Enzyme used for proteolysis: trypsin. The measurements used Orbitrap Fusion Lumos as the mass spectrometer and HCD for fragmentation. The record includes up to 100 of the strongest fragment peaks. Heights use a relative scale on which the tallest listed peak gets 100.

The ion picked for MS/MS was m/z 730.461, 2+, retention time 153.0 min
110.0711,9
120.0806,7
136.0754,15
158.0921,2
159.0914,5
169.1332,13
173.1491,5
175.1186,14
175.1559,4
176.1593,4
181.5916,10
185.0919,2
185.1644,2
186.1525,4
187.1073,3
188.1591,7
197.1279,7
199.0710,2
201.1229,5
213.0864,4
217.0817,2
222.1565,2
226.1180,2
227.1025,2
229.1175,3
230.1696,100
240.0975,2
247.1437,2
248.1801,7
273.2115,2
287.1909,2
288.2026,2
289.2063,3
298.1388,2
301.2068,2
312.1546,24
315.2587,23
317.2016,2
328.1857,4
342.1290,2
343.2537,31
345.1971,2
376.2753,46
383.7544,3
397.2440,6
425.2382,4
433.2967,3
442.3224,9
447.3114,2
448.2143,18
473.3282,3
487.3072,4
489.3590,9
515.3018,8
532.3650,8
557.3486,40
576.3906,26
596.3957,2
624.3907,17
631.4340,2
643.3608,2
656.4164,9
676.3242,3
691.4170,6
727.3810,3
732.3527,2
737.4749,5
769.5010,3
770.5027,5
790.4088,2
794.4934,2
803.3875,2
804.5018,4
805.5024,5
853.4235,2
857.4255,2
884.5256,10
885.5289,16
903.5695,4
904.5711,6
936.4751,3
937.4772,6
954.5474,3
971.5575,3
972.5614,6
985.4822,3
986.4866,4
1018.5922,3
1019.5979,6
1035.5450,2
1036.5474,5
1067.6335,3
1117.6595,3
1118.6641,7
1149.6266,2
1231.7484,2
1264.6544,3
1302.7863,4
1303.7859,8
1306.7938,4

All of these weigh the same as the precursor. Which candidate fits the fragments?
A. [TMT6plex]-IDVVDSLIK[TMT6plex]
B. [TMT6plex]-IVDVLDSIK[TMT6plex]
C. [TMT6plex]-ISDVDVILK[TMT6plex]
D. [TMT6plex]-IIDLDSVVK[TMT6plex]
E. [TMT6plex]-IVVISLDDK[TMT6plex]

B
Number of matched b and y ions: 9 for A, 15 for B, 5 for C, 3 for D and 5 for E.

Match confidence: very strong
Marked peaks: {"230.1696": "tag ion", "376.2753": "y1", "557.3486": "b3", "343.2537": "b1", "576.3906": "y3", "315.2587": "a1", "884.5256": "b6", "656.4164": "b4", "442.3224": "b2", "489.3590": "y2", "691.4170": "y4", "903.5695": "y6", "804.5018": "y5", "328.1857": "int DVL", "1018.5922": "y7", "1117.6595": "y8", "769.5010": "b5", "971.5575": "b7"}